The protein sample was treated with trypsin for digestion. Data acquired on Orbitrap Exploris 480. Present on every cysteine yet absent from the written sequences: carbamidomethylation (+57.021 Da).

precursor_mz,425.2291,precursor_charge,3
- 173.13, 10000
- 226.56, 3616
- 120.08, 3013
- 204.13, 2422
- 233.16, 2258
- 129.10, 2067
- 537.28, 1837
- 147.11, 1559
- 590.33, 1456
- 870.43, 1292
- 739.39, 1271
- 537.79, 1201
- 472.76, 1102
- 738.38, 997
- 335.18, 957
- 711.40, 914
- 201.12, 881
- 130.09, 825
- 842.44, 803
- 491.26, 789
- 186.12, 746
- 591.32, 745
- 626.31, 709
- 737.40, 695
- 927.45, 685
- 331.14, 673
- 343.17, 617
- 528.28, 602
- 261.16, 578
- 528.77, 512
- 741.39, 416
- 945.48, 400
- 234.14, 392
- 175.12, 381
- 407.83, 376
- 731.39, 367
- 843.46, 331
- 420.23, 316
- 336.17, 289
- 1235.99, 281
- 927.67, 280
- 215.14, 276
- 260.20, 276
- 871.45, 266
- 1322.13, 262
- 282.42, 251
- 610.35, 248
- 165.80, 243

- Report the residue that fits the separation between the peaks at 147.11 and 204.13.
  Measured gap 57.02 versus residue mass 57.02: a match to glycine (G).

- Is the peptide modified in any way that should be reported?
  Negative.

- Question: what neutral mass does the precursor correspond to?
  It comes to 1272.665 Da, via (m/z − 1.00728) × 3.

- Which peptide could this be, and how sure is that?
  SLEGRPWLMGK
How sure: 99%

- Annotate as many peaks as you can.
  147.11 → y1
204.13 → y2
335.18 → y3
731.39 → y6
472.76 → y8++
537.28 → y9++
201.12 → b2
129.10 → y1-H2O
130.09 → y1-NH3
186.12 → y2-H2O
528.28 → y9-H2O++
528.77 → y9-NH3++
173.13 → a2
343.17 → internal-EGR

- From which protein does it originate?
  2-nitropropane dioxygenase (DAEQUDRAFT_727231, A0A165Q5Q9, Daedalea quercina), residues 304 to 314; the same sequence is also encoded elsewhere (other genes: 1).